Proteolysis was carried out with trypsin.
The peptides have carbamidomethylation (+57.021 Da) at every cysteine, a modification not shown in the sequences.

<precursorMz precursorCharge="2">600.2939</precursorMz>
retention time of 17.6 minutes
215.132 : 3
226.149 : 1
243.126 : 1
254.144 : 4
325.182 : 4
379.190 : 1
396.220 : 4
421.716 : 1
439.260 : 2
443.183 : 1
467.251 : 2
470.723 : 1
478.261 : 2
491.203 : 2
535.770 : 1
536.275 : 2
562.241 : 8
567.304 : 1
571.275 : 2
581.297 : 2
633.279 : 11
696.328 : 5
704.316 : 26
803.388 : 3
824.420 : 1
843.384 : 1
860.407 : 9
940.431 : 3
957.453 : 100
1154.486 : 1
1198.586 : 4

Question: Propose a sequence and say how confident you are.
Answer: {"ELPGVAAANDKD": "99%"}

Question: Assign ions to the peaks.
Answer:
491.203  y4
562.241  y5
633.279  y6
704.316  y7
803.388  y8
860.407  y9
957.453  y10
535.770  y11²⁺
567.304  b6
843.384  y9-NH3
940.431  y10-NH3
470.723  y10-NH3²⁺
379.190  b4-H2O
478.261  b5-H2O
325.182  int. PGVA
396.220  int. PGVAA